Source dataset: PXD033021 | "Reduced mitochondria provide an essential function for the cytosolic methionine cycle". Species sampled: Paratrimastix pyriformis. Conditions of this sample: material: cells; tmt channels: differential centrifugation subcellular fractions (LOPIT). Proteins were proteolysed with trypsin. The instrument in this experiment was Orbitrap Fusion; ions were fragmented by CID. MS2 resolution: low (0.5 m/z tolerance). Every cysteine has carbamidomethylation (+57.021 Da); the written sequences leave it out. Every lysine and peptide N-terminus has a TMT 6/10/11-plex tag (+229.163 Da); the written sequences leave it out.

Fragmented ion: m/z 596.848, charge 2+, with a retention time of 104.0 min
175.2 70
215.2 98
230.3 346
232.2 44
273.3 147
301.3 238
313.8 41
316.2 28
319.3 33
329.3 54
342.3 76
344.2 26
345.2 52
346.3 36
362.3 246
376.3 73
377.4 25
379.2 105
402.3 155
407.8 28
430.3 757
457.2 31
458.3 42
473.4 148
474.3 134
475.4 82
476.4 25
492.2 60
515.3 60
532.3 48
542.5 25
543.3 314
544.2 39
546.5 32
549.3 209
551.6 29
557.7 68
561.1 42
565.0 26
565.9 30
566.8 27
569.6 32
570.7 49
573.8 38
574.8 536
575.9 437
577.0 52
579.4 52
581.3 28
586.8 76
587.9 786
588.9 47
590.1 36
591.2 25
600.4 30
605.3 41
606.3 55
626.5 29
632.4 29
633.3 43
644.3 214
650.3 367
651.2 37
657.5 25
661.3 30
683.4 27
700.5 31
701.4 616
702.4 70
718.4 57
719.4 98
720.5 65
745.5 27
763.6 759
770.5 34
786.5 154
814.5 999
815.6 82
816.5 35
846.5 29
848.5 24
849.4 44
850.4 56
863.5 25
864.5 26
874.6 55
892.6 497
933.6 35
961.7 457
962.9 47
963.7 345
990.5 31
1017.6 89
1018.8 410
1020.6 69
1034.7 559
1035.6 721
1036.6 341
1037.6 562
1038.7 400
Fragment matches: 175.2 = y(1) | 232.2 = y(2) | 379.2 = y(3) | 492.2 = y(4) | 549.3 = y(5) | 650.3 = y(6) | 763.6 = y(7) | 892.6 = y(8) | 301.3 = b(1) | 430.3 = b(2) | 543.3 = b(3) | 644.3 = b(4) | 701.4 = b(5) | 814.5 = b(6) | 961.7 = b(7) | 1018.8 = b(8) | 215.2 = y(2)-NH3 | 362.3 = y(3)-NH3 | 532.3 = y(5)-NH3 | 632.4 = y(6)-H2O | 745.5 = y(7)-H2O | 874.6 = y(8)-H2O | 626.5 = b(4)-H2O | 683.4 = b(5)-H2O | 273.3 = a(1) | 402.3 = a(2) | 515.3 = a(3) | 786.5 = a(6) | 587.9 = prec-H2O^2 | 544.2 = b(3) 13C | 651.2 = y(6) 13C | 702.4 = b(5) 13C | 815.6 = b(6) 13C
Putative peptide: AEITGLFGR, probability 99%
Modified residues: only the fixed ones | Elemental formula: C51[13C]4H90N13[15N]O15 | Share of listed intensity explained: 54% | Backbone bonds with an ion: 8 of 8 | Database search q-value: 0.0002 | Species: Paratrimastix pyriformis | Observed mass: 1191.681 Da | Residues the ladder does not order: none